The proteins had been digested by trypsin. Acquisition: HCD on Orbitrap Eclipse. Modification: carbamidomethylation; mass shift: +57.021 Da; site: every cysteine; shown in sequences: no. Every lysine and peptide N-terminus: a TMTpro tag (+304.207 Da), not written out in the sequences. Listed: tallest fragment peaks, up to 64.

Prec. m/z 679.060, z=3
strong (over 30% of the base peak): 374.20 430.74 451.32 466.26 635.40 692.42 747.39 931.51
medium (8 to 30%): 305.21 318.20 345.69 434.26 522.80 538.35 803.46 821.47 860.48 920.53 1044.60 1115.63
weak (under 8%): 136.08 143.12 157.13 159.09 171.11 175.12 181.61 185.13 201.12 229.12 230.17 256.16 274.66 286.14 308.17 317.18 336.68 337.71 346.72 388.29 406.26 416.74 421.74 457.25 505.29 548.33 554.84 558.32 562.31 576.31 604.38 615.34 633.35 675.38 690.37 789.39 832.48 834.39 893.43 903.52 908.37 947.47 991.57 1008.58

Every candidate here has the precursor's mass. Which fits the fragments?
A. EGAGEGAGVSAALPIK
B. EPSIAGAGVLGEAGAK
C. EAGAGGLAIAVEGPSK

C
b and y ions with a match: 3 for A, 2 for B and 19 for C.

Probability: 99%
Interpreted peaks: {"747.39": "b6+", "931.51": "b8+", "692.42": "y4+", "635.40": "y3+", "451.32": "y1+", "860.48": "b7+", "538.35": "y2+", "821.47": "y5+", "318.20": "y3++", "1044.60": "b9+", "1115.63": "b10+", "434.26": "b1+", "920.53": "y6+", "803.46": "y5-H2O+", "305.21": "whole tag", "633.35": "b4+", "143.12": "GL-CO internal", "185.13": "LA internal", "690.37": "b5+", "562.31": "b3+", "991.57": "y7+", "832.48": "a7+", "157.13": "LA-CO internal", "229.12": "VE internal", "346.72": "y4++", "171.11": "GL internal", "201.12": "VE-CO internal", "406.26": "a1+", "505.29": "b2+", "256.16": "AIA internal", "286.14": "VEG internal", "903.52": "a8+", "615.34": "b4-H2O+", "337.71": "y4-H2O++"}